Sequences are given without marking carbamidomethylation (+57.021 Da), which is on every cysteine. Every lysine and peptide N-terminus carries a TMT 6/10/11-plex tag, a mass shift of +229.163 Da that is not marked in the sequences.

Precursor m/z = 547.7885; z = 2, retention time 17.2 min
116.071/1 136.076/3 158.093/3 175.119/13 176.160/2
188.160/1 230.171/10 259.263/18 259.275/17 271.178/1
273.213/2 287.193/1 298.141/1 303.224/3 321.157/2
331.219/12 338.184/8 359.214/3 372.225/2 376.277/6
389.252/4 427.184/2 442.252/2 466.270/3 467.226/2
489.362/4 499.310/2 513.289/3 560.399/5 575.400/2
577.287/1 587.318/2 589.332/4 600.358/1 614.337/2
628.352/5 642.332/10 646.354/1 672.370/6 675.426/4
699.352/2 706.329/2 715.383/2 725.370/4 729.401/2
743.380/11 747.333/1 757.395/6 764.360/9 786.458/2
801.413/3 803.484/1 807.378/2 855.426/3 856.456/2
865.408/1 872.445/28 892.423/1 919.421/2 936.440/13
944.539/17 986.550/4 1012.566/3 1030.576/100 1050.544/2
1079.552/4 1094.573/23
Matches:
  TPAEEYR, 0.98
PTMs: only the fixed ones | Elemental formula: C45[13C]4H76N11[15N]O16 | Error: +1.6 ppm | Matched intensity: 25% | Bonds covered: 5 of 6 | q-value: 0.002 | Measured neutral mass: 1093.562 Da
What each peak is: 136.076 -> imm Y, 158.093 -> y1-NH3+, 175.119 -> y1+, 230.171 -> intact tag, 303.224 -> a1+, 321.157 -> y2-NH3+, 331.219 -> b1+, 338.184 -> y2+, 467.226 -> y3+, 499.310 -> b3+, 600.358 -> a4+, 628.352 -> b4+, 729.401 -> a5+, 747.333 -> y6-NH3+, 757.395 -> b5+, 764.360 -> y6+, 1094.573 -> precursor+

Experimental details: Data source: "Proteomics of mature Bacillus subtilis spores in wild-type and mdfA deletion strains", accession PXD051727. Species sampled: Bacillus subtilis PY79. Recorded for this sample: strain: PY79; material: mature spores; extract: high pH reversed-phase peptide fraction; fraction: 1. Digestion was done with trypsin. Instrument for these spectra: Orbitrap Fusion.